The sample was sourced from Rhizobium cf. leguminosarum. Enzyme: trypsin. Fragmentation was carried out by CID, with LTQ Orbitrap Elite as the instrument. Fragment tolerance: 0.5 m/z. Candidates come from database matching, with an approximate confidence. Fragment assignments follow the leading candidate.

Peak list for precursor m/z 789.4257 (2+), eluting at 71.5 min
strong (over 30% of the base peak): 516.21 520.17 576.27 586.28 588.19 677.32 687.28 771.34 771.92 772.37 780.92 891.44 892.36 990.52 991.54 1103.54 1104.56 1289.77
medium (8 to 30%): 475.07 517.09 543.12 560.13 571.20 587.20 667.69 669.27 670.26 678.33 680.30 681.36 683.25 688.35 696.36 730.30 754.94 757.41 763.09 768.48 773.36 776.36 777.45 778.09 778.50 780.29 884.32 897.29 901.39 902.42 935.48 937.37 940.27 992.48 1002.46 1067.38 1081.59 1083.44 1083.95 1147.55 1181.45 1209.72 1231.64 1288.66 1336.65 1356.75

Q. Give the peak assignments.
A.
mz,ion
576.27,y6
677.32,y7 +T
776.36,y8 +V
891.44,y9 +D
990.52,y10 +V
1103.54,y11 +L
1231.64,y12 +Q
1288.66,y13 +G
680.30,y14^2+ +A
475.07,b5
588.19,b6 +L
687.28,b7 +V
901.39,b9 +DV
1002.46,b10 +T
571.20,b6-17
669.27,b7-18
670.26,b7-17
884.32,b9-17
780.29,parent-18^2+
678.33,y7 iso1
688.35,b7 iso1
892.36,y9 iso1
991.54,y10 iso1
1104.56,y11 iso1

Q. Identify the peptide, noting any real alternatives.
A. FAAGQLVDVTGTTIGK
Probability correct: 99%
Other contenders: n/a

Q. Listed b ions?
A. b5, b6, b7, b9 and b10.

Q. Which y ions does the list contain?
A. y6, y7, y8, y9, y10, y11, y12, y13 and y14.

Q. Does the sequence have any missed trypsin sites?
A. No.

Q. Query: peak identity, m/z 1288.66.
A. The peak at m/z 1288.66 is the ion y13, which here means the last 13 residues (GQLVDVTGTTIGK), charge 1+.